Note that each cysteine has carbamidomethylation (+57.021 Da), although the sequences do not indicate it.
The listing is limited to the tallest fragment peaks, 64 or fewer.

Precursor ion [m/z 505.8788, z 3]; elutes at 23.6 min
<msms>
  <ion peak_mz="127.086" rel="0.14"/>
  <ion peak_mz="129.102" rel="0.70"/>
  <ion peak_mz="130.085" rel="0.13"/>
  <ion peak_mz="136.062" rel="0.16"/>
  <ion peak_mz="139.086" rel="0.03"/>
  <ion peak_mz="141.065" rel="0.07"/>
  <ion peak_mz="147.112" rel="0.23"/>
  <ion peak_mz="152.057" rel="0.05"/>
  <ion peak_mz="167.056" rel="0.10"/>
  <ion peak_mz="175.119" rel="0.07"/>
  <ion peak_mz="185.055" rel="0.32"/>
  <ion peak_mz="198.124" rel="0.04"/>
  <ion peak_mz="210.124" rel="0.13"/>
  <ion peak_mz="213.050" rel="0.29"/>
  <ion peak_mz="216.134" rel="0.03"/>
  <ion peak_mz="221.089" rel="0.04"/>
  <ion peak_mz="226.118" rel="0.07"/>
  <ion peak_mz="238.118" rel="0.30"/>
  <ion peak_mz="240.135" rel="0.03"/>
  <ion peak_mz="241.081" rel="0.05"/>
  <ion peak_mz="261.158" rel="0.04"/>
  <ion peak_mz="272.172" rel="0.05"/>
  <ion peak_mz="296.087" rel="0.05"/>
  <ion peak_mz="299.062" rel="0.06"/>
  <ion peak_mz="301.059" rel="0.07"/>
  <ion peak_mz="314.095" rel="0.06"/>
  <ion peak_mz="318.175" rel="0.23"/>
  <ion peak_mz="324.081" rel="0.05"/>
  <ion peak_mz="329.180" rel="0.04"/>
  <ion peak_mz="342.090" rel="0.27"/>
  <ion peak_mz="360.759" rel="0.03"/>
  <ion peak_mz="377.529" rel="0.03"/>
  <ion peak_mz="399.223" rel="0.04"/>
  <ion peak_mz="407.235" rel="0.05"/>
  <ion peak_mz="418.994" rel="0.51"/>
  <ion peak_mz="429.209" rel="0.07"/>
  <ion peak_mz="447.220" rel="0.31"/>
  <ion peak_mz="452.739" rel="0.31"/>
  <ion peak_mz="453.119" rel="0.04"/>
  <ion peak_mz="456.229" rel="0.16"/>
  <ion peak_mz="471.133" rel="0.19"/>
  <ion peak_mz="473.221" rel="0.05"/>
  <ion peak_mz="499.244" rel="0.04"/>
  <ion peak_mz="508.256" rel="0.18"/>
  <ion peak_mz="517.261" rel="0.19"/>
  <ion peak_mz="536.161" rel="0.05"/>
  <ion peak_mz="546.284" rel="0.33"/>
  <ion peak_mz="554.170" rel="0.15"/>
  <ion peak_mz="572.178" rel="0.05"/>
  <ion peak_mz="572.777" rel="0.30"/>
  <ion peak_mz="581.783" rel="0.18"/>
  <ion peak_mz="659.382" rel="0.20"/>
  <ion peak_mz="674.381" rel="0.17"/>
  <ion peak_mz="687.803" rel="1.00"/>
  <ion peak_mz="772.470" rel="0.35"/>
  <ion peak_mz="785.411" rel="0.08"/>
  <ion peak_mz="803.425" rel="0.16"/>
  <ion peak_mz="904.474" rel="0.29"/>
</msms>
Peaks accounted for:
mz,ion
129.102,y1-18
130.085,y1-17
141.065,b2-98
147.112,y1
261.158,y2
318.175,y3
329.180,y6-17^2
429.209,y4-18
447.220,y4
452.739,y8^2
473.221,prec-98^3
508.256,y9-18^2
517.261,y9^2
546.284,y5
572.777,y10-18^2
581.783,y10^2
674.381,y6
785.411,y7-18
803.425,y7
904.474,y8
Possible sequences: {"AS(ph)DEETEKVEGNK": "very strong"}
Calculated monoisotopic mass: 1514.6138 Da; Mass error: +0.5 ppm; Bonds covered: 10 of 12; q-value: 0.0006; Protein's organism: Homo sapiens; Termini: one end was not made by the enzyme; Stretches of unproven order: A1-D3

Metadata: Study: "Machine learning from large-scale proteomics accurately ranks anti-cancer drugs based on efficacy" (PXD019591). The sample under study is from Homo sapiens. Experimental condition: material: cancer cell line. Proteins were subjected to digestion with trypsin. Instrument = Q Exactive Plus.